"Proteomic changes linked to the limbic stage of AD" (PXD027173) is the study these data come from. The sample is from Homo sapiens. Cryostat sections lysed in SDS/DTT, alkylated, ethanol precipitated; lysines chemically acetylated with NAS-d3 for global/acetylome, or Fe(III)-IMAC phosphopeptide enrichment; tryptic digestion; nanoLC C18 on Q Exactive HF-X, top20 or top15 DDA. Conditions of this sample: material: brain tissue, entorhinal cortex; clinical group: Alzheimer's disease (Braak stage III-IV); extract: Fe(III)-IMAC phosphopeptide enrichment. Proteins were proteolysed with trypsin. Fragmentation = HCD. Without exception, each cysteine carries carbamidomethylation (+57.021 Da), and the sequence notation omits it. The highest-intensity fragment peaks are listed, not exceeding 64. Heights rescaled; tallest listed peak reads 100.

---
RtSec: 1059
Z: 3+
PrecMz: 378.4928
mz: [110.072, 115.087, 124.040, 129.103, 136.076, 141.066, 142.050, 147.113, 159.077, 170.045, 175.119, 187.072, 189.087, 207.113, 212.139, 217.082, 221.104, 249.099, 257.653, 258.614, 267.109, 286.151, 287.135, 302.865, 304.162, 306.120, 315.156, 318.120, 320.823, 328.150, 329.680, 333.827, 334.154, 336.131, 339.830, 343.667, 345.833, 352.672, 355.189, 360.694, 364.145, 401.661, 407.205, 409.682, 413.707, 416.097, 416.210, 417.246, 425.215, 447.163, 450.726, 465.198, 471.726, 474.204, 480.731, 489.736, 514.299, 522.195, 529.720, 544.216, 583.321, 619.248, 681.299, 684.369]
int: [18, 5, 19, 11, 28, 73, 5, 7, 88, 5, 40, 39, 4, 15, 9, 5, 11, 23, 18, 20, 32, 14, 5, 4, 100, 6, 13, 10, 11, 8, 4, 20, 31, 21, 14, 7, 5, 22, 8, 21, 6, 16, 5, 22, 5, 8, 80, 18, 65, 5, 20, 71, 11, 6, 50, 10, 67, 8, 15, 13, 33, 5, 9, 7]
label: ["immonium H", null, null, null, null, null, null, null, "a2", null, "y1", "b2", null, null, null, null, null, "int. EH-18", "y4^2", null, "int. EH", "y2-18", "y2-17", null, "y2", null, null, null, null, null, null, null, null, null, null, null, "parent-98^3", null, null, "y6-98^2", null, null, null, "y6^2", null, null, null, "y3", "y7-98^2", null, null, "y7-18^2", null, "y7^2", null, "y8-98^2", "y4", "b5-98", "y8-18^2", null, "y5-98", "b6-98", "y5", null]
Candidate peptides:
  GEEHS[+79.9663]PLER, confident
Calculated monoisotopic mass: 1132.4550 Da; Backbone bonds with an ion: 7 of 8; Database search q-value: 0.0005; Precursor neutral mass: 1132.457 Da